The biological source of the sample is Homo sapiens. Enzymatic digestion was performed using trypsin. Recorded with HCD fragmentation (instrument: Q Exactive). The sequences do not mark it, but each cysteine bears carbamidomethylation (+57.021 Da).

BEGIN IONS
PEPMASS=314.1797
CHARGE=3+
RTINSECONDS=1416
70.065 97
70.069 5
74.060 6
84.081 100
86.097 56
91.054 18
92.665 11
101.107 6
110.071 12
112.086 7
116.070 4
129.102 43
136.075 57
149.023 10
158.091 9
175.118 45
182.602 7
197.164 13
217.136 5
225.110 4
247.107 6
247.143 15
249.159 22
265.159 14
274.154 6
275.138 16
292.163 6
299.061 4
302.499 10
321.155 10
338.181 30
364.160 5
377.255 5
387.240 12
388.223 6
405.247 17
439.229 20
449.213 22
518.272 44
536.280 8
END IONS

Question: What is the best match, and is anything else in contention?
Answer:
- KYLPTYR	near certain, 99%

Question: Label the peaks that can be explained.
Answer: P immonium 70.065, T immonium 74.060, K-NH3 immonium 84.081, L/I immonium 86.097, a1 101.107, R-NH3 immonium 112.086, Y immonium 136.075, y1-NH3 158.091, y1 175.118, b2-H2O 274.154, b2-NH3 275.138, b2 292.163, y2-NH3 321.155, y2 338.181, a3 377.255, b3-H2O 387.240, b3-NH3 388.223, b3 405.247, y3 439.229, y4-H2O 518.272, y4 536.280